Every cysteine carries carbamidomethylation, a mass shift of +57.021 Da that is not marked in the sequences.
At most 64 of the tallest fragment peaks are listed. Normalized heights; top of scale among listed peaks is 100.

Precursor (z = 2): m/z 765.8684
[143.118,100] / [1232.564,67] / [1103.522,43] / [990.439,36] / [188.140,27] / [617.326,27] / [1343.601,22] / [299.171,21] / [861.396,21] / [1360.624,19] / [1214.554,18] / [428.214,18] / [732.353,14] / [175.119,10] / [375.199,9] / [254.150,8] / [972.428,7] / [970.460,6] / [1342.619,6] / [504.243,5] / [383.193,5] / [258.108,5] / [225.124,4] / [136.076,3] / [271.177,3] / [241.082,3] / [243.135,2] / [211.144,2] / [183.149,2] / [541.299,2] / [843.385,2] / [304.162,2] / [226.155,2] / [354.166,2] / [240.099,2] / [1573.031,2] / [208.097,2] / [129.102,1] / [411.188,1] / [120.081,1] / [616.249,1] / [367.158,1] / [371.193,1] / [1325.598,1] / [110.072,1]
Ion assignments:
y1 +R: 175.119
y12: 1360.624
y6-H2O: 732.353
y12-H2O: 1342.619
y12-NH3: 1343.601
a2: 143.118
imm. Y: 136.076
Assignment: GIGM[Oxidation]VYSGLSPDYR
Probability: 0.60
Lower-ranked matches: something else - 0.40
Measured neutral mass: 1529.722 Da

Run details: The sample was obtained from Schistosoma mansoni. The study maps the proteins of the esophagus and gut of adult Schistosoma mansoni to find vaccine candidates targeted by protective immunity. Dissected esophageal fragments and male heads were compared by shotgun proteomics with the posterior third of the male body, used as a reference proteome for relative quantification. The digesting enzyme was trypsin.